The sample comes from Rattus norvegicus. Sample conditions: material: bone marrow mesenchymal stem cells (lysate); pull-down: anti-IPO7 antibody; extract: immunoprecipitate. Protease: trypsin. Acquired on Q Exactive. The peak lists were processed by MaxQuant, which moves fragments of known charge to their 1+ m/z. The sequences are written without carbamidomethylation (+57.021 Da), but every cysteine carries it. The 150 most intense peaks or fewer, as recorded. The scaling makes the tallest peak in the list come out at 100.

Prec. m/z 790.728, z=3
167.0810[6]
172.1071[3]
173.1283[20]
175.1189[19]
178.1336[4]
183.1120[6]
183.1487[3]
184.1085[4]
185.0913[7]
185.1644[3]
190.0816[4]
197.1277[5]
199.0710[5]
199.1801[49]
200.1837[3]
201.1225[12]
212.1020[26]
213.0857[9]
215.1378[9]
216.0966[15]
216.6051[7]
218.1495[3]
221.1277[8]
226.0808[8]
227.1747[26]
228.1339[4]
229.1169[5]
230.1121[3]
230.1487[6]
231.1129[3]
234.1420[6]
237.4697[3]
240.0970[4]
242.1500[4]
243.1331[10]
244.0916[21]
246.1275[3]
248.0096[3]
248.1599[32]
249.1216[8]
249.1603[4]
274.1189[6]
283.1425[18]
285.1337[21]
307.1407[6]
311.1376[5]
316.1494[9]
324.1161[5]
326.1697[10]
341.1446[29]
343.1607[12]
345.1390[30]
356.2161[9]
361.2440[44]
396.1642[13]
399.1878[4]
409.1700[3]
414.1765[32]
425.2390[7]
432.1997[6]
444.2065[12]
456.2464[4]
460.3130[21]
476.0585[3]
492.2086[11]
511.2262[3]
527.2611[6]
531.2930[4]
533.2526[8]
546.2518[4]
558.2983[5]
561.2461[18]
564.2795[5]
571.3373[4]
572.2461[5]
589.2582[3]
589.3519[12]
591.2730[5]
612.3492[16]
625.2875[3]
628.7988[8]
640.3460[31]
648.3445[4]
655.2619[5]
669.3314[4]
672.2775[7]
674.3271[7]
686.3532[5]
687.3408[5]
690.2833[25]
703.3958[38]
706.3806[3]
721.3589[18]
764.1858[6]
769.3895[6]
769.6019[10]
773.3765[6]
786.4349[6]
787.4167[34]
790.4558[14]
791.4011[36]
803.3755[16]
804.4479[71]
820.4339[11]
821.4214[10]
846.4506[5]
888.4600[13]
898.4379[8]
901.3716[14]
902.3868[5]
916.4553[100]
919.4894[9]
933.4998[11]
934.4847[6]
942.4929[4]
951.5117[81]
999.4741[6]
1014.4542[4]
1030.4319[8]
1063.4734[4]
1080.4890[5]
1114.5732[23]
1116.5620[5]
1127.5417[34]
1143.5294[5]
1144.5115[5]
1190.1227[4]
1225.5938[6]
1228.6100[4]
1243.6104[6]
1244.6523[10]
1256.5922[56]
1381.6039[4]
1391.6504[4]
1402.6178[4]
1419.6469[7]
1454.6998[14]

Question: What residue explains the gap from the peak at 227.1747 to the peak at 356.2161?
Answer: The difference is 129.0414, which corresponds to glutamate (E), residue mass 129.0426.

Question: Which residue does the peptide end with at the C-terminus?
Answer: K, lysine.

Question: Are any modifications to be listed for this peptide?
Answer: No, there is none to report.

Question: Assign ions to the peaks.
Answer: 916.4553 -> b7, 951.5117 -> y8, 804.4479 -> y7, 1256.5922 -> b10, 199.1801 -> a2, 361.2440 -> y3, 703.3958 -> y6, 787.4167 -> b6, 1127.5417 -> b9, 248.1599 -> y2, 414.1765 -> internal EFH, 640.3460 -> b5, 345.1390 -> internal TNE, 341.1446 -> internal EPN, 212.1020 -> internal PN, 227.1747 -> b2, 1114.5732 -> y9, 460.3130 -> y4, 244.0916 -> internal NE, 285.1337 -> internal FH, 561.2461 -> internal EFHF, 283.1425 -> internal YF-CO, 612.3492 -> a5, 216.0966 -> internal TN, 1454.6998 -> y12, 888.4600 -> a7, 396.1642 -> internal EFH-H2O, 444.2065 -> internal TNEV, 589.3519 -> y5, 201.1225 -> internal EV-CO, 343.1607 -> internal NEV, 933.4998 -> y8-H2O, 492.2086 -> internal FTNE, 243.1331 -> internal LE, 215.1378 -> internal LT, 356.2161 -> b3, 628.7988 -> b10²⁺, 898.4379 -> b7-H2O, 221.1277 -> internal FT-CO, 226.0808 -> internal NE-H2O, 249.1216 -> internal FT, 1419.6469 -> b11, 999.4741 -> y16-NH3²⁺, 432.1997 -> internal FHF, 1243.6104 -> y10, 934.4847 -> y8-NH3, 230.1487 -> y2-H2O, 786.4349 -> y7-H2O, 769.3895 -> b6-H2O, 1225.5938 -> y10-H2O, 527.2611 -> internal LEFH, 229.1169 -> internal EV, 311.1376 -> internal YF, 564.2795 -> b9²⁺, 197.1277 -> internal LT-H2O, 456.2464 -> internal NEVL, 1402.6178 -> b11-NH3, 1391.6504 -> a11, 571.3373 -> y5-H2O, 184.1085 -> internal PN-CO, 249.1603 -> y2 isotope, 511.2262 -> internal HFEP, 231.1129 -> internal FT-H2O, 200.1837 -> a2 isotope

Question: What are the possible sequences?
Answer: ILEFHFEPNEYFTNEVLTK [99%]